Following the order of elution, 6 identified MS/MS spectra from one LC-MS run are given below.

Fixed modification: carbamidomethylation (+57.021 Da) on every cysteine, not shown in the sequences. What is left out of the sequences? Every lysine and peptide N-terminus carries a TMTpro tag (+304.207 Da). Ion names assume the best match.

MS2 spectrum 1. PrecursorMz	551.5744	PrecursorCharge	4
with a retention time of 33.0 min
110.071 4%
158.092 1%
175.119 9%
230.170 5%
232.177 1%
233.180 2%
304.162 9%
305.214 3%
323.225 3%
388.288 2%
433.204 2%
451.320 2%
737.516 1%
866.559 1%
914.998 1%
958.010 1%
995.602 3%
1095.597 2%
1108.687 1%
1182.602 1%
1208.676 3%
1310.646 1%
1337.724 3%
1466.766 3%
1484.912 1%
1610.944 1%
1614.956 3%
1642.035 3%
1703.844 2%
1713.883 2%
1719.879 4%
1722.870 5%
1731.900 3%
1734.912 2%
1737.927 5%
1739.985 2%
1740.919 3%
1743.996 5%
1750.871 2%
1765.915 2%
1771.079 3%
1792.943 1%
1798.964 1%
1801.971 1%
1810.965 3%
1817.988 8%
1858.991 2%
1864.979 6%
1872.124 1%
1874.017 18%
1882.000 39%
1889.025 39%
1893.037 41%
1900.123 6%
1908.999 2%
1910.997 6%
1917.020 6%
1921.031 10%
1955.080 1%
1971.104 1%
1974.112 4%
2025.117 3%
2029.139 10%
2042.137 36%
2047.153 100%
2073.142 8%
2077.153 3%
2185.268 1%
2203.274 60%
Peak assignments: 158.092 y1-17; 175.119 y1; 304.162 y2; 305.214 tag ion; 433.204 y3; 737.516 b1; 866.559 b2; 995.602 b3; 1095.597 y6; 1108.687 b4; 1208.676 y7; 1337.724 y8; 1466.766 y9; 1642.035 b6; 1771.079 b7; 1872.124 a8; 1900.123 b8; 2203.274 prec
Likeliest peptide: KEELTKEEER
Posterior probability: 90%
Modifications: only the fixed ones
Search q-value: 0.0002
Protein match: RNA binding motif protein 26 (Rbm26, D3ZRC3)
Observed mass: 2202.268 Da

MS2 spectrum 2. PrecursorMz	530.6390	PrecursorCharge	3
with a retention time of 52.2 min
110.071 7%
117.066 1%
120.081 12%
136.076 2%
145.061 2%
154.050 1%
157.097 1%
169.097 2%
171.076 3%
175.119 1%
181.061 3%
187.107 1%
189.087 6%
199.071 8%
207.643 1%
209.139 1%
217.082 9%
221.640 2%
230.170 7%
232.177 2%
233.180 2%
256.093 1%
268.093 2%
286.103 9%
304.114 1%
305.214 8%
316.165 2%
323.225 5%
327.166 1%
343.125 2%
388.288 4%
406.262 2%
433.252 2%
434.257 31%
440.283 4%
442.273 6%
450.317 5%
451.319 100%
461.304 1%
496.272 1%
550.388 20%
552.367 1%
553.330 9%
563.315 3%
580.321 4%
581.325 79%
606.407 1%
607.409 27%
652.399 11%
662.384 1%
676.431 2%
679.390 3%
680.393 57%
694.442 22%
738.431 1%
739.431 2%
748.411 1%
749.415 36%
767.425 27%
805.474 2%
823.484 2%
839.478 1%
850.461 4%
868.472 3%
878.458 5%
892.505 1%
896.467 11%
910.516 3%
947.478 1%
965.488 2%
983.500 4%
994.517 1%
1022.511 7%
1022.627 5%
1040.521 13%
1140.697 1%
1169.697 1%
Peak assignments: 117.066 internal SG-28; 120.081 immonium F; 145.061 internal SG; 157.097 internal GV; 169.097 internal VS-18; 187.107 internal VS; 189.087 internal SE-28; 199.071 internal SE-18; 217.082 internal SE; 286.103 internal SES-18; 304.114 internal SES; 305.214 tag ion; 406.262 a1; 434.257 b1; 451.319 y1; 550.388 y2; 553.330 a2; 563.315 b2-18; 581.325 b2; 607.409 y3; 652.399 a3; 662.384 b3-18; 676.431 y4-18; 680.393 b3; 694.442 y4; 739.431 a4; 749.415 b4-18; 767.425 b4; 805.474 y5-18; 823.484 y5; 868.472 a5; 878.458 b5-18; 892.505 y6-18; 896.467 b5; 910.516 y6; 965.488 b6-18; 983.500 b6; 1022.511 b7-18; 1040.521 b7
Likeliest peptide: EFVSESGVK
Posterior probability: 99%
Modifications: only the fixed ones
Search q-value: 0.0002
Protein match: Zinc finger protein 512 (Zfp512, A0A8I6A0X6)
Observed mass: 1588.895 Da

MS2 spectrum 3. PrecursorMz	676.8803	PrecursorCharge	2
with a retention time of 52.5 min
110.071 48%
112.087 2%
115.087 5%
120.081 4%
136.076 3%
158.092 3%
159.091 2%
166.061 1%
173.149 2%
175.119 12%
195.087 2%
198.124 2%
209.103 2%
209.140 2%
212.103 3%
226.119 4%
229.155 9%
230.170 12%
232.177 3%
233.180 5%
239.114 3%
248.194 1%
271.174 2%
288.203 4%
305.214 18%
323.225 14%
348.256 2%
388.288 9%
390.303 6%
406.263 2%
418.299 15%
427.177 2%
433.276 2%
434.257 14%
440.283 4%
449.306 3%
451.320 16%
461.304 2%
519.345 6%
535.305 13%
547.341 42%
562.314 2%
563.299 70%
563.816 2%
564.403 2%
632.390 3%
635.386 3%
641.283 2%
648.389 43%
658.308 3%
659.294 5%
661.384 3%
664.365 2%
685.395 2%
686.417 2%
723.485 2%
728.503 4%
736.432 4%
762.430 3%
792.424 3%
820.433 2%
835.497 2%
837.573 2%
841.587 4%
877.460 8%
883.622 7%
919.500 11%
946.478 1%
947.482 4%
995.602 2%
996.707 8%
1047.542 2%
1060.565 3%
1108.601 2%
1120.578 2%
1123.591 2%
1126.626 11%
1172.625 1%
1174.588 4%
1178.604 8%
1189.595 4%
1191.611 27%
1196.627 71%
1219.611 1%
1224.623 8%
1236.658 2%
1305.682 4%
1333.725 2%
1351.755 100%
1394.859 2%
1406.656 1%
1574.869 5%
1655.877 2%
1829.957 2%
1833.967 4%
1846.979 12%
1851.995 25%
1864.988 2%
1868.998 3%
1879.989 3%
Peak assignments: 112.087 immonium R-17; 158.092 y1-17; 175.119 y1; 271.174 y2-17; 288.203 y2; 305.214 tag ion; 406.263 a1; 434.257 b1; 661.384 b3; 792.424 b4; 820.433 y7; 919.500 y8; 1047.542 b7-18
Likeliest peptide: EVQMVSSLR
Posterior probability: 90%
Modifications: only the fixed ones
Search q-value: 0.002
Observed mass: 1351.746 Da

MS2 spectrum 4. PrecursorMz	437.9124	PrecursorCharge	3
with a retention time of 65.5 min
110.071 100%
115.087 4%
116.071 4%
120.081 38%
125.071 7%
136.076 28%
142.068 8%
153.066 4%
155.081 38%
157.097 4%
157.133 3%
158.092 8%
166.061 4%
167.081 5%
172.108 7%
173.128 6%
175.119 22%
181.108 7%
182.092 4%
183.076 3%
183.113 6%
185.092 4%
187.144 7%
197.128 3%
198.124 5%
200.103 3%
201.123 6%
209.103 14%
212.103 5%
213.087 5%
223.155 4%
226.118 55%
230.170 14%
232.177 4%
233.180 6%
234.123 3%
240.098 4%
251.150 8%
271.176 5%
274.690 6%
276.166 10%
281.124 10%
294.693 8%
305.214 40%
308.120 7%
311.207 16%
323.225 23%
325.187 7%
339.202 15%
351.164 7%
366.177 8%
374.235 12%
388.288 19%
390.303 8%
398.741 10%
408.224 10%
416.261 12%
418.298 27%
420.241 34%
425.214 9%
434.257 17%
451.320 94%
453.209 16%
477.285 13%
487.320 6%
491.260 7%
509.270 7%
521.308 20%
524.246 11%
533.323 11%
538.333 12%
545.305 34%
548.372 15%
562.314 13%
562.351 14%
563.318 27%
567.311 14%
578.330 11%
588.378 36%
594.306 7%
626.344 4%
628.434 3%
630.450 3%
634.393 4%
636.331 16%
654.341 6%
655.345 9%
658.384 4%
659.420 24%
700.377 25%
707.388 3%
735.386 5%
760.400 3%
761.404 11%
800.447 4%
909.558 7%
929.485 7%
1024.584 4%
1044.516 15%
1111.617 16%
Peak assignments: 120.081 immonium F; 158.092 y1-17; 175.119 y1; 271.176 y2-17; 305.214 tag ion; 416.261 y3; 420.241 b1; 545.305 y4; 567.311 b2; 626.344 a3; 636.331 b3-18; 654.341 b3; 658.384 y5
Likeliest peptide: DFSLEQLR
Posterior probability: 90%
Modifications: only the fixed ones
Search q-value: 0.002
Protein match: Membrane-associated progesterone receptor component 2 (Pgrmc2, Q5XIU9)
Observed mass: 1310.715 Da

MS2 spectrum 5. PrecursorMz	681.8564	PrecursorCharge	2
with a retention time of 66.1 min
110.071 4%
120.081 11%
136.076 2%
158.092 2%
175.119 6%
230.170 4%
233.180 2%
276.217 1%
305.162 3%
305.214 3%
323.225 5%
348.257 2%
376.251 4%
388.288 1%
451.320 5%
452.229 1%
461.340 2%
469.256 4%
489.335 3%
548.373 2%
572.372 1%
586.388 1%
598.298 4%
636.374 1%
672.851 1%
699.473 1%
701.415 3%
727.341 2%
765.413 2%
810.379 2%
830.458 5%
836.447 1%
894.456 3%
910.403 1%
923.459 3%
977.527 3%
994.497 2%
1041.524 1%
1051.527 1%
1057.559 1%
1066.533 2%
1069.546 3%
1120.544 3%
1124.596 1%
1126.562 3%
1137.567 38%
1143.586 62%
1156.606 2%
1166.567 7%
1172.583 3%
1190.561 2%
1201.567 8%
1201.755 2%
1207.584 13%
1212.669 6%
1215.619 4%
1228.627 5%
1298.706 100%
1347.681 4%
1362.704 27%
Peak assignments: 120.081 immonium F; 158.092 y1-17; 175.119 y1; 305.162 y2-17; 305.214 tag ion; 348.257 a1; 376.251 b1; 452.229 y3-17; 461.340 a2; 469.256 y3; 489.335 b2; 572.372 b3-64; 598.298 y4; 636.374 b3; 672.851 prec-18^2+; 701.415 b4-64; 727.341 y5; 765.413 b4; 810.379 y6-64; 830.458 b5-64; 894.456 b5; 923.459 y7-64; 977.527 b6-64; 1041.524 b6; 1124.596 b7-64; 1362.704 prec
Likeliest peptide: ALM(+15.99)EEFFR
Posterior probability: 90%
Modifications: oxidation on M3
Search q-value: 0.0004
Protein match: Dual specificity calcium/calmodulin-dependent 3',5'-cyclic nucleotide phosphodiesterase 1B (Pde1b, Q01066)
Observed mass: 1361.698 Da

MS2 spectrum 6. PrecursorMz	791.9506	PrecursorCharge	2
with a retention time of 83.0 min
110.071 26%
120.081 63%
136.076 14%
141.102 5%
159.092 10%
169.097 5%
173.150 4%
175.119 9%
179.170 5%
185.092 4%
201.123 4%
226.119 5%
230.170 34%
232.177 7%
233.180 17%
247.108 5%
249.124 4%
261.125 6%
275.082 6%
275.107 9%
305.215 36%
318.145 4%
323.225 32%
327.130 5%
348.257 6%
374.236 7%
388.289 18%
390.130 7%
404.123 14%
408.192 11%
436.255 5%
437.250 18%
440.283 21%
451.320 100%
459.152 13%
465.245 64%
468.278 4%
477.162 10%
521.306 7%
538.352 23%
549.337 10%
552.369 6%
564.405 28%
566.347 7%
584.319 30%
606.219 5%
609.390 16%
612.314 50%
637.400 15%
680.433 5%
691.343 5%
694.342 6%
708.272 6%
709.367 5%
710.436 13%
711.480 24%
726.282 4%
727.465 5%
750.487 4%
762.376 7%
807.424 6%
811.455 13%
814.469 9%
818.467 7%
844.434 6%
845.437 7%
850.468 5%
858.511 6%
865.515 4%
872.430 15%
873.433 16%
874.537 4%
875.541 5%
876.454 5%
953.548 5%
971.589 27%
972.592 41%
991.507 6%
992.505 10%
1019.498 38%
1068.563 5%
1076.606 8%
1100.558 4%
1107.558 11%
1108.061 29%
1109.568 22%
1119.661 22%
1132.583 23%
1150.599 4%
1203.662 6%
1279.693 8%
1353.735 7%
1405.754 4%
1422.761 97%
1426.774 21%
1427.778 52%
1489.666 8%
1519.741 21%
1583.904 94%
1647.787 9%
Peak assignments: 120.081 immonium F; 136.076 immonium Y; 305.215 tag ion; 408.192 internal FPY; 437.250 a1; 451.320 y1; 465.245 b1; 564.405 y2; 584.319 a2; 612.314 b2; 709.367 b3; 844.434 a4; 872.430 b4; 873.433 b4 13C; 874.537 y4; 875.541 y4 13C; 971.589 y5; 991.507 a5; 1019.498 b5; 1132.583 b6
Likeliest peptide: CFPYFLK
Posterior probability: 99%
Modifications: only the fixed ones
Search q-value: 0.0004
Observed mass: 1581.887 Da

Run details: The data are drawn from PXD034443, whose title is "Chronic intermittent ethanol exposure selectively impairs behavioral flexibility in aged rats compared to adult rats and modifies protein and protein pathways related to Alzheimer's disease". Organism: Rattus norvegicus. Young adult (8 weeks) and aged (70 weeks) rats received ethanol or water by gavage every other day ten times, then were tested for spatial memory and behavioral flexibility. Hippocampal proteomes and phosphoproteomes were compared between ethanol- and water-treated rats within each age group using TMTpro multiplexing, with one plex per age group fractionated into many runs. Sample conditions: material: hippocampus; time: young adult (8 weeks old at start); tmt mix: ethanol gavage and water gavage rats; fraction: 23. Cleaved with trypsin. The peptides were measured on Q Exactive HF.